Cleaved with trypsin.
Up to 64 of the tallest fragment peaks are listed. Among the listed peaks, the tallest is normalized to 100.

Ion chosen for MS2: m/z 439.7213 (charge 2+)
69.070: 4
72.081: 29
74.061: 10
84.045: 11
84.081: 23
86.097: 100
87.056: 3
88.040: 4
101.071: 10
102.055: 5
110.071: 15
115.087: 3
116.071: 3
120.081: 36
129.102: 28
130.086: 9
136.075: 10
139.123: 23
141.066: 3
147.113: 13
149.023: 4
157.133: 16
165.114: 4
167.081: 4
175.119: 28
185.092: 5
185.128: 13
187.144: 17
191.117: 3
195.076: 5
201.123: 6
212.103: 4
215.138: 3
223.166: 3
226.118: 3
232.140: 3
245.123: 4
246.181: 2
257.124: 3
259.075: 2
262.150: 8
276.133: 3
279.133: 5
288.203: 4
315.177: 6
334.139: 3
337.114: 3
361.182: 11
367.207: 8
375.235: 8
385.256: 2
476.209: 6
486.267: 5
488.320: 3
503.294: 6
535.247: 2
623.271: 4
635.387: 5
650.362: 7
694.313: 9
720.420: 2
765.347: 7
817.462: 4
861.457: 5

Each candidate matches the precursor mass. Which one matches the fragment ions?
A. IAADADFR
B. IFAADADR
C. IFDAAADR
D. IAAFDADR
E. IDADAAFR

D, namely IAAFDADR.

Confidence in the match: 0.99
What each peak is: 175.119 is y1 | 361.182 is y3 | 476.209 is y4 | 623.271 is y5 | 694.313 is y6 | 765.347 is y7 | 185.128 is b2 | 157.133 is a2 | 334.139 is int(AFD) | 86.097 is Imm-L/I | 88.040 is Imm-D | 120.081 is Imm-F